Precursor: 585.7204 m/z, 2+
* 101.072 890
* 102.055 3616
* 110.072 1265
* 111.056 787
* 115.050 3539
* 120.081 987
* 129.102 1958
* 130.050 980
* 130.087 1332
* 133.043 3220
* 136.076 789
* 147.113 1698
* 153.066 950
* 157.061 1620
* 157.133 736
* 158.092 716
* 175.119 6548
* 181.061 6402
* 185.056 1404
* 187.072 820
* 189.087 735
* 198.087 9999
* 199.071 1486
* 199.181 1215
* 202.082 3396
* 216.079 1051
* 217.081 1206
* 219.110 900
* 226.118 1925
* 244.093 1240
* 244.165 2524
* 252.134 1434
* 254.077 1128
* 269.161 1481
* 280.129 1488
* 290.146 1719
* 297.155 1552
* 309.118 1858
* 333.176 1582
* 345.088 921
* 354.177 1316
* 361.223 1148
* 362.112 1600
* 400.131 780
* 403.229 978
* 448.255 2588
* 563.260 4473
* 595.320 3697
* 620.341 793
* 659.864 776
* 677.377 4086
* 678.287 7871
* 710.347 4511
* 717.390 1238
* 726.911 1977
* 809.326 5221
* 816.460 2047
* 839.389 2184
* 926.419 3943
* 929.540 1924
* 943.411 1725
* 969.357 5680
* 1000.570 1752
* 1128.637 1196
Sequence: SNC(cam)MDC(cam)LDR
Conf.: very high, 99%
Elemental formula: C42H71N15O18S3 | Monoisotopic mass: 1169.4264 Da | Error: -0.1 ppm | Taxon: Mus musculus | Measured neutral mass: 1169.426 Da
Assigned peaks:
  678.287 y5
  175.119 y1
  969.357 y7
  809.326 y6
  563.260 y4
  202.082 b2
  133.043 immonium C(cam)
  290.146 y2
  362.112 b3
  185.056 b2-NH3
  403.229 y3
  345.088 b3-NH3
  158.092 y1-NH3
Apparently also in the isolation window: GGESEDFSSVR [z=2] - b2 115.050, b3 244.093, y5 595.320, y6 710.347, y7 839.389, y8 926.419

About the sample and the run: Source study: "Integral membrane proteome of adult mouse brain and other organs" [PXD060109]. Origin (species): Mus musculus. Sample details: genotype: wild type; material: kidney; extract: integral membrane fraction (carbonate-extracted); time: adult. Peptides were produced with trypsin as the protease.